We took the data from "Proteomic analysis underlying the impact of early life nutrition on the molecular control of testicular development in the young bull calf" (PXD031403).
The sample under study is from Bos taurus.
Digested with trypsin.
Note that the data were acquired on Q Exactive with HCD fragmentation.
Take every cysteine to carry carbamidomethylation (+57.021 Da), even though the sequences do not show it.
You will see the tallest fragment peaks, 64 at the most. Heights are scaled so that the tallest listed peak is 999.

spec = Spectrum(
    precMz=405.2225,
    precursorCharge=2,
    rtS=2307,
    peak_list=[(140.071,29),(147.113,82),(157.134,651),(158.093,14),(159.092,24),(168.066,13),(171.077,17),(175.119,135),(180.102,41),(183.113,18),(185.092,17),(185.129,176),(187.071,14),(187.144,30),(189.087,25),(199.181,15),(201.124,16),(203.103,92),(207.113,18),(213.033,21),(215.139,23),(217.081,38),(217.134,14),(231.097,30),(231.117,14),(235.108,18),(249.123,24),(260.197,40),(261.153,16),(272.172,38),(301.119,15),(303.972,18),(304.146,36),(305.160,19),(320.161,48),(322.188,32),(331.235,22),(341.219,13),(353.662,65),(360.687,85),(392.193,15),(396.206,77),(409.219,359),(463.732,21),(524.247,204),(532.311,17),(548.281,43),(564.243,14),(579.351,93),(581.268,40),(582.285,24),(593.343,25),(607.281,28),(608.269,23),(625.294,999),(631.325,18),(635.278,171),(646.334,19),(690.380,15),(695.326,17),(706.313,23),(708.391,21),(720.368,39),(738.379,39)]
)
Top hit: TETFAIK
Estimated probability: 90%
Calculated mass: 808.4331 Da
Matched intensity: 9%
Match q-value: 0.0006
Protein match: Roundabout guidance receptor 1 (ROBO1, A0AAA9SYD9)
Protein positions: 619-625
Organism: Bos taurus
Neutral mass: 808.430 Da
Residues the ladder does not order: T3-F4
Peak assignments:
147.113 → y1
260.197 → y2
331.235 → y3
579.351 → y5
708.391 → y6
231.097 → b2
690.380 → y6-18
203.103 → a2
Probably co-isolated: ALTDSFR (2+, m/z 405.21): y1 175.119, b2 185.129, y2 322.188, y3 409.219, y4 524.247, y5 625.294, y6 738.379